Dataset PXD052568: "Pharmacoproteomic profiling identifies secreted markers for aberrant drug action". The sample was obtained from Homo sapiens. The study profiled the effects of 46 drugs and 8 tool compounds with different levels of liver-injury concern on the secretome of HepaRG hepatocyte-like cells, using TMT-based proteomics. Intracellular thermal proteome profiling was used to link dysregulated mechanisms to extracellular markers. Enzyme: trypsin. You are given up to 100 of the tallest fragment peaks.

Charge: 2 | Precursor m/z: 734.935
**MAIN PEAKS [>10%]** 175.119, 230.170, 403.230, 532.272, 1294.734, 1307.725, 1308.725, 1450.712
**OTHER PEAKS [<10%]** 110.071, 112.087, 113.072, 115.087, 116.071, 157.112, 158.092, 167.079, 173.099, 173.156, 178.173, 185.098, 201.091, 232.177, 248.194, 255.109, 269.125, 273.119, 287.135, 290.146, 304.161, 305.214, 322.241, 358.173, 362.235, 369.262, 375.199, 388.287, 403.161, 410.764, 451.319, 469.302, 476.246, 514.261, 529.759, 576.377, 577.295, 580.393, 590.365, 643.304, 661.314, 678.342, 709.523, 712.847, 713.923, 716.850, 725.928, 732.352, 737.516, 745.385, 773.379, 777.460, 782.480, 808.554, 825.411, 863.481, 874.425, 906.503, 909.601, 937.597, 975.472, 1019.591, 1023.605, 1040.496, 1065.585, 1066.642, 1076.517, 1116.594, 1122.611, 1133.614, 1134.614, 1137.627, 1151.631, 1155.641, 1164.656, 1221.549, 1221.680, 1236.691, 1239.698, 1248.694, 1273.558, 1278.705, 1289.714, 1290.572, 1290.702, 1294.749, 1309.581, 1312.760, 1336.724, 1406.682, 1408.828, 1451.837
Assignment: (+304.21)-K(+304.21)AEELDR, 0.99
Mods: a TMTpro tag on the N-terminus and a TMTpro tag on K1
Cleavages seen: 6 of 6
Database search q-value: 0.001
Protein: Secretory carrier-associated membrane protein 3 (SCAMP3, O14828)
Protein positions: 109-115
Annotation:
mz,ion
112.09,Imm-R-NH3
158.09,y(1)-NH3
175.12,y(1)
273.12,y(2)-NH3
290.15,y(2)
305.21,whole tag
403.23,y(3)
514.26,y(4)-H2O
532.27,y(4)
590.37,b(5)^2+
643.30,y(5)-H2O
661.31,y(5)
709.52,a(1)
725.93,precursor-H2O^2+
732.35,y(6)
737.52,b(1)
808.55,b(2)
909.60,a(3)
937.60,b(3)
1066.64,b(4)
1294.75,b(6)